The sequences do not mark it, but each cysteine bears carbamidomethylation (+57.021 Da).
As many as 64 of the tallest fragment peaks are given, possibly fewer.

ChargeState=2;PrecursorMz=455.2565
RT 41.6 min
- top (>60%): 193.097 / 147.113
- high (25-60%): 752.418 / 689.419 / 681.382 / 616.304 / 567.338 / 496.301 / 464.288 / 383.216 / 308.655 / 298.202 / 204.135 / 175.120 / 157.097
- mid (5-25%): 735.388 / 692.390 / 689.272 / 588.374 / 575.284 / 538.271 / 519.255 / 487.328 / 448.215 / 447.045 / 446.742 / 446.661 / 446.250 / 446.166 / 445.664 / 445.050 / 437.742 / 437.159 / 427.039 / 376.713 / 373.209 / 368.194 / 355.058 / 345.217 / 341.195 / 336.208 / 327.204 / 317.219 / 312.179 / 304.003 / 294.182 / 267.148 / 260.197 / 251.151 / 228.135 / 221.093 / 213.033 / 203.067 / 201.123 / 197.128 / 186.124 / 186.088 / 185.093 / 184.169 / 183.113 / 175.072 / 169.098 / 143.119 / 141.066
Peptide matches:
* GYTTGLIGK	99%
Mods: none
Molecular formula: C41H68N10O13
Monoisotopic mass: 908.4967 Da
Precursor mass error: +1.9 ppm
Matched intensity: 34%
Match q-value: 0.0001
Measured neutral mass: 908.498 Da
Residues the ladder does not order: G1-Y2, G5-L6
Annotated peaks:
y1 147.113
y2 204.135
y3 317.219
y5 487.328
y6 588.374
y7 689.419
y7^2 345.217
b2 221.093
y2-H2O 186.124
y7-H2O^2 336.208
b6-H2O 575.284
a2 193.097
parent-H2O^2 446.250
parent-NH3^2 446.742
internal TTGL 373.209

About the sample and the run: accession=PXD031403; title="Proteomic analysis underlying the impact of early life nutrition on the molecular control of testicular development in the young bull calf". Source organism: Bos taurus. Sample conditions: material: testes parenchyma. Protease for the digest: trypsin. The peptide ions were fragmented by HCD; the mass spectrometer was Q Exactive.